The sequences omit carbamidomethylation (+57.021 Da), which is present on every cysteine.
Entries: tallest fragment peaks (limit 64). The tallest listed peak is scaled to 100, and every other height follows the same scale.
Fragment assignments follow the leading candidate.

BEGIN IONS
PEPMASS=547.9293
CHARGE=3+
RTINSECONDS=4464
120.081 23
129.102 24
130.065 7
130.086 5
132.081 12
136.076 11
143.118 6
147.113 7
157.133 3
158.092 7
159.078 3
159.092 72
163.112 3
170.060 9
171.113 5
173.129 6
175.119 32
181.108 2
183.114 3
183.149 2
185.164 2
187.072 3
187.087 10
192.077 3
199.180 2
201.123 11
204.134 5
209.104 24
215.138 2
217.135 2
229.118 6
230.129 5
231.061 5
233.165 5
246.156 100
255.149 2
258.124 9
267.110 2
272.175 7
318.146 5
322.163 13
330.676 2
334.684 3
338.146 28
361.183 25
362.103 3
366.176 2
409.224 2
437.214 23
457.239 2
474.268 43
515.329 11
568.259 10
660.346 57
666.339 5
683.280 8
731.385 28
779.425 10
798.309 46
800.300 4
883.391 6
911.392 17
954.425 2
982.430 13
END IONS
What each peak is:
- 158.092: y1-17
- 159.078: DA-28 internal
- 159.092: W immonium
- 175.119: y1
- 181.108: a2
- 187.072: DA internal
- 201.123: EV-28 internal
- 209.104: b2
- 229.118: EV internal
- 230.129: AW-28 internal
- 231.061: DD internal
- 246.156: y2
- 258.124: AW internal
- 267.110: HE internal
- 322.163: y5-17^2
- 330.676: y5^2
- 338.146: b3
- 361.183: y3
- 362.103: MDD internal
- 366.176: HEV internal
- 437.214: b4
- 457.239: y4-17
- 474.268: y4
- 568.259: b5
- 660.346: y5
- 683.280: b6
- 731.385: y6
- 798.309: b7
- 911.392: b8
- 982.430: b9
Best candidate: AHEVMDDLAWLDAR - high, 90%
Calculated mass: 1640.7617 Da; Precursor error: +2.7 ppm; Explained intensity: 74%; Precursor neutral mass: 1640.766 Da

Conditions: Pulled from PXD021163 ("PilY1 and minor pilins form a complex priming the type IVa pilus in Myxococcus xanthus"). The sample was prepared from Myxococcus xanthus DK 1622. Recorded for this sample: strain: DK1622 derivative. Proteins were subjected to digestion with trypsin. Mass spectrometer used: Q Exactive.